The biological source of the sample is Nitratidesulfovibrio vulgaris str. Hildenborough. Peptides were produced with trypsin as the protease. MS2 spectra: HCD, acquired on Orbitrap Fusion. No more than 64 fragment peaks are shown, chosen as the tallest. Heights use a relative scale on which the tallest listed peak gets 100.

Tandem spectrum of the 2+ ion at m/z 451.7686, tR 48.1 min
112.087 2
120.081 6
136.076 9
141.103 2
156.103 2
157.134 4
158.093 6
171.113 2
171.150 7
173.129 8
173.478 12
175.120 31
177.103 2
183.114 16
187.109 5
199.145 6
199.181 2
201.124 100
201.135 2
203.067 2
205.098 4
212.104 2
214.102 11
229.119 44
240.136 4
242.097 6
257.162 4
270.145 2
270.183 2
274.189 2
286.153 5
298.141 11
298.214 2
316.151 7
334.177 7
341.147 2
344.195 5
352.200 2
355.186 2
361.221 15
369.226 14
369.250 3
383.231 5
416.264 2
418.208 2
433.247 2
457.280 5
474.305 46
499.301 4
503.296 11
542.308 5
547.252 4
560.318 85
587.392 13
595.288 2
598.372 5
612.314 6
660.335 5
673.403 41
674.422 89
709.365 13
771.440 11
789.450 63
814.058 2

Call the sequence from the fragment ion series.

The precursor ion at m/z 451.7686 carries charge 2+, so its neutral mass is 901.523 Da.

y ladder (C-terminus first), start = water + proton (19.018):
y1 175.120: +156.102 = R
y2 274.189: +99.069 = V
y3 361.221: +87.032 = S
y4 474.305: +113.084 = L/I
y5 587.392: +113.087 = L/I
y6 674.422: +87.030 = S
y7 789.450: +115.028 = D
Interval from the last y ion to the full peptide (MH+): 113.08 = L/I

b ions, from the N-terminus, starting at a proton (1.007):
b2 229.119: +228.112 = a gap, perhaps D + L/I, or E + V, or M + P
b3 316.151: +87.032 = S

The peptide assignment is IDSILSVR, for which the calculated mass is 901.523 Da. Note that the steps do not separate L from I.

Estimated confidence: confident, 99%
What each peak is: a2 (201.124), y6 (674.422), y7 (789.450), y4 (474.305), b2 (229.119), y1 (175.120), y3 (361.221), y5 (587.392), y7-H2O (771.440), b3-H2O (298.141), b3 (316.151), y1-NH3 (158.093), y4-NH3 (457.280), SV internal (187.109), y3-NH3 (344.195), y2-NH3 (257.162), DS internal (203.067), y2 (274.189), immonium R-NH3 (112.087)
Apparently also in the isolation window: DLIGSLQR (2+), giving y3 (416.264), y4 (503.296), y5 (560.318), y6 (673.403)